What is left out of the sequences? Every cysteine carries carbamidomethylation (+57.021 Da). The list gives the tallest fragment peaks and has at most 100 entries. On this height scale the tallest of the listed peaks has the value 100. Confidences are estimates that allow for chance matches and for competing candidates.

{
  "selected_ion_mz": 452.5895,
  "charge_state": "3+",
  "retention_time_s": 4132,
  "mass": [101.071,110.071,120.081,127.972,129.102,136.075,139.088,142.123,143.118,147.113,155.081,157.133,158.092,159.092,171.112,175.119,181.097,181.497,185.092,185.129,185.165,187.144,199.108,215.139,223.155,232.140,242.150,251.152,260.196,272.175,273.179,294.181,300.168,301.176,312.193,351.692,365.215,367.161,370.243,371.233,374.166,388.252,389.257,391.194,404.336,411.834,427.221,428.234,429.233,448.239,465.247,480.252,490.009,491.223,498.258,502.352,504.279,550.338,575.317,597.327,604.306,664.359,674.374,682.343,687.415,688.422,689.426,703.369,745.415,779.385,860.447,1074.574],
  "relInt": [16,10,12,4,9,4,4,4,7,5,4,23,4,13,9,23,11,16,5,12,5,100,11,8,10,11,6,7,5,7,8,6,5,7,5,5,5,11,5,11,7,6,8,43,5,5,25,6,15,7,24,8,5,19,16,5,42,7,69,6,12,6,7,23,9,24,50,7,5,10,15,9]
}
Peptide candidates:
- LAPTIDAVALSER: firm
Modified residues: none
Chemical formula: C59H102N16O20
Precursor mass error: +0.8 ppm
Bond coverage: 9 of 12
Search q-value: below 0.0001
Source protein: ATP-dependent metallopeptidase HflB subfamily protein (TGME49_202630, S8F993)
Species: Toxoplasma gondii
Measured neutral mass: 1354.747 Da
Residues the ladder does not order: L1-A2, T4-I5, S11-E12
Fragment annotation:
157.13	a2
158.09	y1-NH3
175.12	y1
185.13	b2
242.15	internal AVA
294.18	internal PTI-H2O
312.19	internal PTI
365.22	b4-H2O
374.17	y3-NH3
391.19	y3
427.22	internal PTID
498.26	internal PTIDA
504.28	y4
575.32	y5
597.33	internal PTIDAV
664.36	b7-H2O
674.37	y6
745.42	y7
860.45	y8
1074.57	y10

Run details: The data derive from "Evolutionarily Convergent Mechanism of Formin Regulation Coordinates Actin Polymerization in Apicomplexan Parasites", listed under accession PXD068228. Taxon: Toxoplasma gondii ME49. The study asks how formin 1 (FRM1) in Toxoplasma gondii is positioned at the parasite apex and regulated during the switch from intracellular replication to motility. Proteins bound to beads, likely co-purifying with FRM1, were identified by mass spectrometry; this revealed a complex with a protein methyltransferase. Conditions of this sample: strain: ME49; extract: in-gel tryptic digest. enzyme=trypsin. Spectra were acquired on Orbitrap Eclipse.